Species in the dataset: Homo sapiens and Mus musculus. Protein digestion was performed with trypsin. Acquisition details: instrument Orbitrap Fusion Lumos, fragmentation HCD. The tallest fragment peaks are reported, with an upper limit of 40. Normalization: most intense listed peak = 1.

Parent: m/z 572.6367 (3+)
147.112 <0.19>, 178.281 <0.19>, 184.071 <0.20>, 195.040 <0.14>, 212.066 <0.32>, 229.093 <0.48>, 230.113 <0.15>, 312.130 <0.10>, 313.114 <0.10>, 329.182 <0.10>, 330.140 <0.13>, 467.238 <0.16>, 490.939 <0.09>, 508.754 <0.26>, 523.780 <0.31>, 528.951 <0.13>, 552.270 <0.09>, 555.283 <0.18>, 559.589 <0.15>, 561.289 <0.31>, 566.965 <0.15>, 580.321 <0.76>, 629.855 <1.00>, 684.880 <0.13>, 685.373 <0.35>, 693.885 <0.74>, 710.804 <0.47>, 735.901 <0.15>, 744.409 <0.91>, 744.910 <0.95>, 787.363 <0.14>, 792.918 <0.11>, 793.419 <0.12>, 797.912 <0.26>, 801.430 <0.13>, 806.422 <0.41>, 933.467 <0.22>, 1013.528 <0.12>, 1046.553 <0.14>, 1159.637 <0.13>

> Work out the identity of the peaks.
147.112 y1
933.467 y7
467.238 y7(2+)
1046.553 y8
523.780 y8(2+)
1159.637 y9
580.321 y9(2+)
629.855 y10(2+)
693.885 y11(2+)
744.409 y12(2+)
801.430 y13(2+)
229.093 b2
330.140 b3
685.373 y11-NH3(2+)
735.901 y12-NH3(2+)
792.918 y13-NH3(2+)
212.066 b2-NH3
312.130 b3-H2O
313.114 b3-NH3
566.965 precursor-NH3(3+)
230.113 int. TQ
329.182 int. TQV
744.910 y12(2+) 13C
793.419 y13-NH3(2+) 13C

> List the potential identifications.
NNTQVLINC[Carbamidomethyl]RNNKK, secure, 99%

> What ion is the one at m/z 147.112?
The ion at m/z 147.112 is y1, corresponding to the last residue (K), charge 1+.